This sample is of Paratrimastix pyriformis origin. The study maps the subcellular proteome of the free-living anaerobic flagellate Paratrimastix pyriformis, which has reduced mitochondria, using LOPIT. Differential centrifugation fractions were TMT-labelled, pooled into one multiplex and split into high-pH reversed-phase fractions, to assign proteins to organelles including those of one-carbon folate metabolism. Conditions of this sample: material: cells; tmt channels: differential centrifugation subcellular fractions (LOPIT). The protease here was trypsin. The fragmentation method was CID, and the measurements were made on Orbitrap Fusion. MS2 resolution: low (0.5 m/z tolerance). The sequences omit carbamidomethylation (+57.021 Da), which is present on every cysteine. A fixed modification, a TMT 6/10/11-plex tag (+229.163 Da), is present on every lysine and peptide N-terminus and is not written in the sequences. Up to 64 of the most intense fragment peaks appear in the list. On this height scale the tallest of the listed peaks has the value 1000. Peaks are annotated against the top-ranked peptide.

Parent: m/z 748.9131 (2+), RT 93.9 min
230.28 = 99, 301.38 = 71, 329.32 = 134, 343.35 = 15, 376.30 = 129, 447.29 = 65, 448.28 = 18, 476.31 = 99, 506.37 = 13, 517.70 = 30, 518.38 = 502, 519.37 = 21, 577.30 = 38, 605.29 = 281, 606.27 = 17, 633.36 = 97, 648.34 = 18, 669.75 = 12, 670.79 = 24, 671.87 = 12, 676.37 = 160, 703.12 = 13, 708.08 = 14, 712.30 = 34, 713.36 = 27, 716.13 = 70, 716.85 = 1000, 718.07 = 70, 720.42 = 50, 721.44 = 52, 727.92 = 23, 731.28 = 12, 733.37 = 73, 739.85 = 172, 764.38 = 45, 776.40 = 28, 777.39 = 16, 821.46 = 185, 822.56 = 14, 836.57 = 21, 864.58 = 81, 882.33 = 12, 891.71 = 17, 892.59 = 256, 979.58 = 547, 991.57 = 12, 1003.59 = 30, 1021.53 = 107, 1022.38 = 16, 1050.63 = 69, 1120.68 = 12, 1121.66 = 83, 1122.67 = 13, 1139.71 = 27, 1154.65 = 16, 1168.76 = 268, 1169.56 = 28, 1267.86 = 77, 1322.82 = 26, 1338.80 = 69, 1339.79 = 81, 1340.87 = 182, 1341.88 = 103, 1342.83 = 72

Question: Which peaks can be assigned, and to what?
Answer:
- 979.58: b7
- 518.38: y3
- 605.29: b3
- 1168.76: y9
- 892.59: y7
- 821.46: y6
- 739.85: parent-18^2
- 676.37: b4
- 329.32: b1
- 376.30: y1
- 1021.53: y8
- 476.31: b2
- 633.36: y4
- 1121.66: b9
- 864.58: b6
- 733.37: b5
- 301.38: a1
- 1050.63: b8
- 447.29: y2
- 764.38: y5
- 577.30: a3
- 1003.59: y8-18
- 836.57: a6
- 519.37: y3 M+1
- 606.27: b3 M+1
- 1022.38: y8 M+1
- 822.56: y6 M+1
- 1122.67: b9 M+1

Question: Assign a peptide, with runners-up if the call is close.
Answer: VFEAGMDAAK
Assignment confidence: firm

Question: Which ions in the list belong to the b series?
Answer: b1, b2, b3, b4, b5, b6, b7, b8 and b9.

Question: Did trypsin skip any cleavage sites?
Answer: The peptide contains none.